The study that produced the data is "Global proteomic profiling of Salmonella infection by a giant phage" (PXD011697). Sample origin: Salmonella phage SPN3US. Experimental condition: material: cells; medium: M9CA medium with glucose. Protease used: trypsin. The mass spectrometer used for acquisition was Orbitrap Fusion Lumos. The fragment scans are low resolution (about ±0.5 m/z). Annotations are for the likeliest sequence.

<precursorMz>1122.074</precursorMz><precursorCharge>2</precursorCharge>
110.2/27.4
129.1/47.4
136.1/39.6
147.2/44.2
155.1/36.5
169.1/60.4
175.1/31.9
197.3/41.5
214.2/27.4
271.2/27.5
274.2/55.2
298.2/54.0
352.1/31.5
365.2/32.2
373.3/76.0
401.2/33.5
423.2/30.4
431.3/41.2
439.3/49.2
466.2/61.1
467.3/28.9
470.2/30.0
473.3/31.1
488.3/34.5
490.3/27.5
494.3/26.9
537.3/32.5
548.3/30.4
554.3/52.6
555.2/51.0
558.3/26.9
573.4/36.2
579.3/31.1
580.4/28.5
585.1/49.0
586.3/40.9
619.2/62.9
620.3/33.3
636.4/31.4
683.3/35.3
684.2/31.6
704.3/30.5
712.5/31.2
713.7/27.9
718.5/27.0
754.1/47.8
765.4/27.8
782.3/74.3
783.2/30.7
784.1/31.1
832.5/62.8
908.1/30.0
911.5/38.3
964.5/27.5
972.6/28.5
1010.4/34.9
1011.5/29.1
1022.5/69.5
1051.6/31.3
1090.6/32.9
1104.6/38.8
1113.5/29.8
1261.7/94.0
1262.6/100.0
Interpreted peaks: 147.2 = y1 +K, 365.2 = y3 +AF, 466.2 = y4 +T, 579.3 = y5 +I, 765.4 = y7 +AD, 1051.6 = y10 +SQA, 1261.7 = y12 +PI, 298.2 = b3 +SLP, 129.1 = y1-H2O, 964.5 = y9 or b9-H2O, 136.1 = Y immonium
ID: SLPVGFM[+15.9949]AYPISQAADITAFK
Reliability: 99%
Alternative assignments: nothing close
PTMs: oxidation on M7 | Formula: C104H159N23O30S | Cleavages seen: 8 of 20 | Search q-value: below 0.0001 | Stretches of unproven order: S1-P3, V4-Y9, P10-I11, S12-A14, A15-D16, A19-F20